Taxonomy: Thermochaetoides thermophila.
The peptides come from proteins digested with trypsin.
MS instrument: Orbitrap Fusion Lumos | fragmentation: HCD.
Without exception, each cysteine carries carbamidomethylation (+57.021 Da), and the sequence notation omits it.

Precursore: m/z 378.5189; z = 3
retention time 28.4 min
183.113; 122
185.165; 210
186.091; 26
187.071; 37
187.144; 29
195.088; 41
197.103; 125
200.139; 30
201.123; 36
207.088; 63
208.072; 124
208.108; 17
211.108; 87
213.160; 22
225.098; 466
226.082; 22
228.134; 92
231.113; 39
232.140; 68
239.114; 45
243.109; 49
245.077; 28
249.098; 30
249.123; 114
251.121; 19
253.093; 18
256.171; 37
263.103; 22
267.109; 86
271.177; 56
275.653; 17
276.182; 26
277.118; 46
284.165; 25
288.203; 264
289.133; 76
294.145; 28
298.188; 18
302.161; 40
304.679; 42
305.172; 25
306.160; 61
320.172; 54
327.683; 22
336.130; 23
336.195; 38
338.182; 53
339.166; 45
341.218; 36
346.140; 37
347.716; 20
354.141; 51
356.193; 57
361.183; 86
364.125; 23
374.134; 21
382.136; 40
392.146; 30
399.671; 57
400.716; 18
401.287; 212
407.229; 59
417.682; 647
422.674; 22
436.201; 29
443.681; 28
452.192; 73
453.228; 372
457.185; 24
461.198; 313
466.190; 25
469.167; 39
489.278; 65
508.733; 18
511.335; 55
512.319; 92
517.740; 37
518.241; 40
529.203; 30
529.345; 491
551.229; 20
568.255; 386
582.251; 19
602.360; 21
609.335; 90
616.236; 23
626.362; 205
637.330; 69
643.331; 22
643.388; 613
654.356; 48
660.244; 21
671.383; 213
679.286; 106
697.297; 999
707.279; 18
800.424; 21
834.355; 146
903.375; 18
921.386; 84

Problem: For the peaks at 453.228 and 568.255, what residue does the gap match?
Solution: The difference is 115.027, which corresponds to aspartate (D), residue mass 115.027.

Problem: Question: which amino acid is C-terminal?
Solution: Arginine, i.e. R.

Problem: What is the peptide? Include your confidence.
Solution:
  VLSHEDFMR (99%)

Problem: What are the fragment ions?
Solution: 697.297 (y5), 417.682 (y6++), 568.255 (y4), 453.228 (y3), 461.198 (y7++), 185.165 (a2), 834.355 (y6), 679.286 (y5-H2O), 921.386 (y7), 289.133 (y2-NH3), 452.192 (y7-H2O++), 306.160 (y2), 320.172 (int. LSH-H2O), 338.182 (int. LSH), 354.141 (int. SHE), 382.136 (int. HED), 518.241 (y8++ 13C), 469.167 (int. SHED), 517.740 (y8++), 392.146 (int. EDF), 529.203 (int. HEDF), 436.201 (y3-NH3), 336.130 (int. SHE-H2O), 364.125 (int. HED-H2O), 213.160 (b2), 374.134 (int. EDF-H2O), 551.229 (y4-NH3), 508.733 (y8-H2O++), 903.375 (y7-H2O)

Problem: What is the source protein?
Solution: Protein arginine methyltransferase NDUFAF7 (CTHT_0060880, G0SF57, Chaetomium thermophilum), residues 415 to 423.

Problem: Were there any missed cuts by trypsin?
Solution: No, none.

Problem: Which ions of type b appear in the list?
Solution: b2.

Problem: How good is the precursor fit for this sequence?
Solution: The m/z should be 378.5185 in theory, so the error is +1.2 ppm.